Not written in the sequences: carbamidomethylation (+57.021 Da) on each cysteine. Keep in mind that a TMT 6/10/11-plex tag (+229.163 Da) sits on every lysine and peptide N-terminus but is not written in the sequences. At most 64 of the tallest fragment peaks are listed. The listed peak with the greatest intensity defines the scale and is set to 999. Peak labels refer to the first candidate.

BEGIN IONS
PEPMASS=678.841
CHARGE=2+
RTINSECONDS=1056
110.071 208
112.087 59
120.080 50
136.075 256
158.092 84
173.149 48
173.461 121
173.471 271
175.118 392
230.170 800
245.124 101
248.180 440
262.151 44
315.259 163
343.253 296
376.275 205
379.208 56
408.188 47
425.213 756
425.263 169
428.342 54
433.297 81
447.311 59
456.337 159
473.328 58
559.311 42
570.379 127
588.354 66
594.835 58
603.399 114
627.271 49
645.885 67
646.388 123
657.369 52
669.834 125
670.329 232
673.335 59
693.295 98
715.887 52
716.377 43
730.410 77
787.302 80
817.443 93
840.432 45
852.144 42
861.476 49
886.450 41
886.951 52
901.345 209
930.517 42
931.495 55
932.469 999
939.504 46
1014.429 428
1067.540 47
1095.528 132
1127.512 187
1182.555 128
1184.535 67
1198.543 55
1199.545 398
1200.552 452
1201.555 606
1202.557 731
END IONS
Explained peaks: y_1 = 175.118, y_2 = 262.151, y_3 = 425.213, y_5 = 627.271, y_6 = 787.302, y_7 = 901.345, y_8 = 1014.429, b_1 = 343.253, b_2 = 456.337, b_3 = 570.379, b_4 = 730.410, b_5 = 817.443, b_6 = 932.469, b_7 = 1095.528, b_8 = 1182.555, y_1-NH3 = 158.092, y_2-NH3 = 245.124, y_3-NH3 = 408.188, a_1 = 315.259, a_2 = 428.342, a_7 = 1067.540, precursor-H2O 2+ = 669.834, precursor-NH3 2+ = 670.329, Imm-R-NH3 = 112.087, Imm-Y = 136.075, whole tag = 230.170
Ranked matches: {"LLNCSDYSR": "99%"}
Modified residues: only the fixed ones
Share of listed intensity explained: 52%
Bonds covered: 8 of 8
Neutral mass: 1355.667 Da

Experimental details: Source species: Thermochaetoides thermophila. Sample conditions: strain: CGMCC 3.17990; material: mycelium; medium: CCM medium; time: 3 days growth; temperature: 30, 50 and 55 °C mixed in one TMT set; fraction: 9. Digestion was done with trypsin. Acquisition details: instrument Q Exactive Plus, fragmentation HCD.